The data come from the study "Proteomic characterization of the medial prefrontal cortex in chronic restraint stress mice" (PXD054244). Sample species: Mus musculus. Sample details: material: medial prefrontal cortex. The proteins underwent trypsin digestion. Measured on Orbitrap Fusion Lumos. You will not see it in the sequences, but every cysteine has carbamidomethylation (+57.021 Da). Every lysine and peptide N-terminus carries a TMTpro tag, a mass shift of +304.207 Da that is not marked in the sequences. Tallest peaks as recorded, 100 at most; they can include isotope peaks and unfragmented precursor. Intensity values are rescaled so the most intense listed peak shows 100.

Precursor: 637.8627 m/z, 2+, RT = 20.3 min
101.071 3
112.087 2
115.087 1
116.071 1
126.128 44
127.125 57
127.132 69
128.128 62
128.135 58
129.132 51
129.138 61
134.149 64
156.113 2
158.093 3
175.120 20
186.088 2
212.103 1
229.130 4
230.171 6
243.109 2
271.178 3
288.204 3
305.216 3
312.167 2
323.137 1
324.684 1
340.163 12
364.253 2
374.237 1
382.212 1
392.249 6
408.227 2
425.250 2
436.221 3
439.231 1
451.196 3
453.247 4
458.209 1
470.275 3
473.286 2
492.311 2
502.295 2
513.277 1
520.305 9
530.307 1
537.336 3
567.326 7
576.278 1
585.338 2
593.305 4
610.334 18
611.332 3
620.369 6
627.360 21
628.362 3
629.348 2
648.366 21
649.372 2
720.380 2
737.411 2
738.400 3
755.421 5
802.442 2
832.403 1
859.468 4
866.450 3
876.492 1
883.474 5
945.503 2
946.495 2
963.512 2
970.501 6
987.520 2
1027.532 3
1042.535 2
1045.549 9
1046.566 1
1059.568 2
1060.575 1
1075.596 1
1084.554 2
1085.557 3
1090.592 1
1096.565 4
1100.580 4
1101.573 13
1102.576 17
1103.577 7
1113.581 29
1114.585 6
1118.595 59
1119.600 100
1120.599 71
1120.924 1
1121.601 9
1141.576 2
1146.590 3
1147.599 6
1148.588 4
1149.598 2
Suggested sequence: SQQPGGQLR (99%)
Formula: C47[13C]7H92N16[15N]2O17 | Calculated mass: 1273.7063 Da | Precursor mass error: +3.5 ppm | Matched intensity: 60% | Source protein: WAS/WASL-interacting protein family member 3 (Wipf3, P0C7L0) | Protein's organism: Mus musculus
Peak identities:
tag reporter 127.132
tag reporter 134.149
tag reporter 128.128
tag reporter 129.138
tag reporter 128.135
tag reporter 127.125
tag reporter 129.132
tag reporter 126.128
b3 648.366
y6 627.360
y1 175.120
y6-NH3 610.334
int QPGG 340.163
b2 520.305
b1 392.249
b7-NH3 970.501
a3 620.369
y7 755.421
y8 883.474
int PGGQL 453.247
b6 859.468
y1-NH3 158.093
y2-NH3 271.178
immonium Q 101.071
y2 288.204
y7-NH3 738.400
y6 13C 628.362
y8-NH3 866.450
cleaved tag 305.216
y6-NH3 13C 611.332
b7 987.520
precursor-NH3²⁺ 629.348
int GGQ 243.109
y4 473.286
b3 13C 649.372
immonium R-NH3 112.087
b5 802.442
a1 364.253
a2 492.311
b2-H2O 502.295
y5 530.307
int PGG 212.103
y5-NH3 513.277